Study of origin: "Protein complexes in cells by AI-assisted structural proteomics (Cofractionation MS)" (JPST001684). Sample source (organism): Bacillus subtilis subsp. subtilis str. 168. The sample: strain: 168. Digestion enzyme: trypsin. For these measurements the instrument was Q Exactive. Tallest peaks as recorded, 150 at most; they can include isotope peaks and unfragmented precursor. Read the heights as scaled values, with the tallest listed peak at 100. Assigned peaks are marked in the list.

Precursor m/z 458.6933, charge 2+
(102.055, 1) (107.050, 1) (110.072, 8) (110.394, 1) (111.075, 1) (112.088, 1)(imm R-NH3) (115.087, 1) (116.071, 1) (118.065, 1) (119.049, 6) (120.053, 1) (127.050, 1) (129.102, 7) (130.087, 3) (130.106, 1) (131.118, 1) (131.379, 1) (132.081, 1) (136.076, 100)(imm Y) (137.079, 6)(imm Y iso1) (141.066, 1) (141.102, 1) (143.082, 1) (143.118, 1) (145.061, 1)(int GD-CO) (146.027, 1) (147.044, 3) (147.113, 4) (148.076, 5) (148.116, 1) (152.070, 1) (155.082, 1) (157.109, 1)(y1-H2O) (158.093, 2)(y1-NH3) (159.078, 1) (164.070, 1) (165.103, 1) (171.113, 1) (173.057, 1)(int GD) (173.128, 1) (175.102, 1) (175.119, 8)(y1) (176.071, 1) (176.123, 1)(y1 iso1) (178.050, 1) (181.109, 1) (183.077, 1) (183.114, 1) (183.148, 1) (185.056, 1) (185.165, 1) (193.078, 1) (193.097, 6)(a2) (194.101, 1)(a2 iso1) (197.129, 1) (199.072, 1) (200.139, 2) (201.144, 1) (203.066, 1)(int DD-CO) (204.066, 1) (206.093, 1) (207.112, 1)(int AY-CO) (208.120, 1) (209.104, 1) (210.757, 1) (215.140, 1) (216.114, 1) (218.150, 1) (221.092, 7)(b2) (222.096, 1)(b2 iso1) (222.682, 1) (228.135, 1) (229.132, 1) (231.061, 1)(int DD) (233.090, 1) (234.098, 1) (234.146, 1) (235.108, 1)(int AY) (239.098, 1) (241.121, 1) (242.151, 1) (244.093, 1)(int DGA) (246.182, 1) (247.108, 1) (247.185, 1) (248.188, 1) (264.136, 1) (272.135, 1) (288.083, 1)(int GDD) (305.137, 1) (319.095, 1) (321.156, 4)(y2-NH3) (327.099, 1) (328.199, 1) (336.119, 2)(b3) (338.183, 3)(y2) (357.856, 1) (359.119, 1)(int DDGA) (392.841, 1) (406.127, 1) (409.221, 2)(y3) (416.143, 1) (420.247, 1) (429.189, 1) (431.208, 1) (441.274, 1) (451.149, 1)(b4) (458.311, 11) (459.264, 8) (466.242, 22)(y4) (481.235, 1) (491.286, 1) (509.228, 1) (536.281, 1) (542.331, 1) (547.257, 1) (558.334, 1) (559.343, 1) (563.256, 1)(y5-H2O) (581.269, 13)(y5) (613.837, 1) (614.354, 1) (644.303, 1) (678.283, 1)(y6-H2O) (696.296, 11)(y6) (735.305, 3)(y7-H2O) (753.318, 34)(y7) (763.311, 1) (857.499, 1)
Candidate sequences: {"YGDDGAYR": "near certain"}
Chemical formula: C39H53N11O15
Monoisotopic mass: 915.3723 Da
Precursor mass error: -0.2 ppm
Backbone bonds with an ion: 7 of 7
Protein match: Trehalose-6-phosphate hydrolase (treA, P39795)
Residues: 337-344
Organism: Bacillus subtilis
Observed mass: 915.372 Da
Residues the ladder does not order: none